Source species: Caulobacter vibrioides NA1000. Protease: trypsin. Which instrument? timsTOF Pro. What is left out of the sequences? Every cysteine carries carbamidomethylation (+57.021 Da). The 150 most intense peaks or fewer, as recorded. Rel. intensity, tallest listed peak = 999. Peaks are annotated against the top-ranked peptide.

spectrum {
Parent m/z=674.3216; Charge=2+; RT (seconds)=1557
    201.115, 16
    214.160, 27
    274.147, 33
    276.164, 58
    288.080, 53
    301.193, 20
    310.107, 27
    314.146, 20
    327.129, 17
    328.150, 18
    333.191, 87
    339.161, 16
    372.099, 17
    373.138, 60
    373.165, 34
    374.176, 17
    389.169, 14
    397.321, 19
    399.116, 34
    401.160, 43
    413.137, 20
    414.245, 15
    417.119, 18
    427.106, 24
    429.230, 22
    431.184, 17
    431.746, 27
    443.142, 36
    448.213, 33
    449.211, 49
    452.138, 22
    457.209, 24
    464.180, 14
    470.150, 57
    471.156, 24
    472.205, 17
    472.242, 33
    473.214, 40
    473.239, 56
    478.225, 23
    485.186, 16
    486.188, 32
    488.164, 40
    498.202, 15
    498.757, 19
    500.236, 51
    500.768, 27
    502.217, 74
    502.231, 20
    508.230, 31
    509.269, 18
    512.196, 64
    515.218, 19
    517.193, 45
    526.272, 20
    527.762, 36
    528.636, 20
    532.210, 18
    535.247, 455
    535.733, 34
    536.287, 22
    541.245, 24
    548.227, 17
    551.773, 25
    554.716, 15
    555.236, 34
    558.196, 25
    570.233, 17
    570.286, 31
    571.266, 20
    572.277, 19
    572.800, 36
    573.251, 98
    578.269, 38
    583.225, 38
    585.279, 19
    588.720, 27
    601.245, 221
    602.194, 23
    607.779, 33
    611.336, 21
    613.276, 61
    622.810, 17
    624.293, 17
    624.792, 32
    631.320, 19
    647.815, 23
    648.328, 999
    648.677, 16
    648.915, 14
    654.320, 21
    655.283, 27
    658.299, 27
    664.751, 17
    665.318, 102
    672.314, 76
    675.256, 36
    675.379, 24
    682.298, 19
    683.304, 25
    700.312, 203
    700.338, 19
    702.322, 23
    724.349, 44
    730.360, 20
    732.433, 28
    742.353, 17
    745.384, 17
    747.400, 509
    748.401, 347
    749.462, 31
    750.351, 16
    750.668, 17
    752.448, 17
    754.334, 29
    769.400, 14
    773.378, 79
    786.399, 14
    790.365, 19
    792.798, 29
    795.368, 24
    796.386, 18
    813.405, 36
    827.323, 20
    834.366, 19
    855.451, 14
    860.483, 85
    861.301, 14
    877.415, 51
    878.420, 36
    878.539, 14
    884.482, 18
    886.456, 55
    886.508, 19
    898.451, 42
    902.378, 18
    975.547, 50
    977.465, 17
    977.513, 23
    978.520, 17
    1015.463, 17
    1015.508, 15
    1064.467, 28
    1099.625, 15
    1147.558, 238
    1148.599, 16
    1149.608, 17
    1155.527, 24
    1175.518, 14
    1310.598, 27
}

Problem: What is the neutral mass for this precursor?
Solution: 1346.629 Da [(m/z − 1.00728) × 2].

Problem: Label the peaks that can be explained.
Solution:
276.164,y2
288.080,GDD internal
333.191,y3
373.138,b4
431.184,y4-17
448.213,y4
470.150,b5-18
471.156,b5-18 M+1
488.164,b5
535.247,y5
573.251,a6
583.225,b6-18
601.245,b6
648.328,y6
665.318,p-18^2+
682.298,b7-18
700.312,b7
730.360,y7-17
747.400,y7
748.401,y7 M+1
813.405,b8
860.483,y8
1015.463,b10
1147.558,y11
1155.527,b12-18

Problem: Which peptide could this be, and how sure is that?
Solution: {"AEGDDLVLSDGTR": "99%"}